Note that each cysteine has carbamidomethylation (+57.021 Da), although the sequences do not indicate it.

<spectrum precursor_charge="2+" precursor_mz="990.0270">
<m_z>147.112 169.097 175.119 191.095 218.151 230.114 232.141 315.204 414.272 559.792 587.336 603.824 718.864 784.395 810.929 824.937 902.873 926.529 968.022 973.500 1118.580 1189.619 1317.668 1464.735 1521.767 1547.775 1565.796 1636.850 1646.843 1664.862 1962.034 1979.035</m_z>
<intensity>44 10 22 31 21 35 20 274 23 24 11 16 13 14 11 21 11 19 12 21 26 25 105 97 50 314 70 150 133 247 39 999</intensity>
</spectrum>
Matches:
#1 TQTPTRPQAHAQFTVPAK: 0.99
Chemical formula: C87H139N27O26
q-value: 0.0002
Species: Streptomyces rimosus
Neutral mass: 1978.039 Da
Labelled peaks:
1547.775 → b14-H2O
315.204 → y3
1664.862 → b15
1646.843 → b15-H2O
1317.668 → b12
1464.735 → b13
1565.796 → b14
147.112 → y1
230.114 → b2
1118.580 → b10
1189.619 → b11
559.792 → b10++
414.272 → y4
218.151 → y2
169.097 → PA internal

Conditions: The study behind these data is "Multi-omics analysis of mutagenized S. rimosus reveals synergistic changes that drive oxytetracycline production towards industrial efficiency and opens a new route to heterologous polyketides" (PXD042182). Sample from Streptomyces rimosus subsp. rimosus. Recorded for this sample: material: cells. enzyme=trypsin. Instrument = Q Exactive HF. Note that fragments of known charge are reported as if singly charged.